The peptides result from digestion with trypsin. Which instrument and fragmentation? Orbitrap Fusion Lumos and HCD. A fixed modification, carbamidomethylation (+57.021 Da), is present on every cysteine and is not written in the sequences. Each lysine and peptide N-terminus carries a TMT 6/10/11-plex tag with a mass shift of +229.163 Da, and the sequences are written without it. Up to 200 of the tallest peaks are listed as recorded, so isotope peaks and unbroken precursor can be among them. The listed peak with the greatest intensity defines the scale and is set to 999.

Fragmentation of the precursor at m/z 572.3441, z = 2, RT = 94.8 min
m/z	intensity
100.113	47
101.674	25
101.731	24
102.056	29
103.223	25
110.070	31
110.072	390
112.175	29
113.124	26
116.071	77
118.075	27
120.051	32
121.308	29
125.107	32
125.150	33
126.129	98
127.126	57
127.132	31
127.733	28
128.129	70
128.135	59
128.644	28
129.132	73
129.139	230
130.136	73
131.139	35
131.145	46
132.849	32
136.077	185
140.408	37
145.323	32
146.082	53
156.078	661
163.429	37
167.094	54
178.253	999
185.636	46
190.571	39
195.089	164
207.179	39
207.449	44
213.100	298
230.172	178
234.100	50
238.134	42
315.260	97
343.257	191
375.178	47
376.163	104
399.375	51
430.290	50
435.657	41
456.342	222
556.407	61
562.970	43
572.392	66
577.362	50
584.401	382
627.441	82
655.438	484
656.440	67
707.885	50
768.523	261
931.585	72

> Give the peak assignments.
156.08 -> y1 +H; 213.10 -> y2 +G; 376.16 -> y3 +Y; 343.26 -> b1 +I; 456.34 -> b2 +I; 584.40 -> b3 +Q; 655.44 -> b4 +A; 768.52 -> b5 +L; 931.59 -> b6 +Y; 195.09 -> y2-18; 315.26 -> a1; 556.41 -> a3; 627.44 -> a4; 110.07 -> immonium H; 136.08 -> immonium Y; 230.17 -> cleaved tag; 126.13 -> reporter ion; 127.13 -> reporter ion; 127.13 -> reporter ion; 128.13 -> reporter ion; 128.14 -> reporter ion; 129.13 -> reporter ion; 129.14 -> reporter ion; 130.14 -> reporter ion; 131.14 -> reporter ion; 131.15 -> reporter ion; 656.44 -> b4+i

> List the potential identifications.
IIQALYGH
Posterior probability: 0.99

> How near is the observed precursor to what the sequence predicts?
Taking 572.3398 as the calculated m/z, the error equals +7.5 ppm.

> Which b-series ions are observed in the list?
b1, b2, b3, b4, b5 and b6.

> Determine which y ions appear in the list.
y1, y2 and y3.

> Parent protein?
DUF1638 domain-containing protein (Dhaf_4323, B8FUQ8), residues 140 to 147.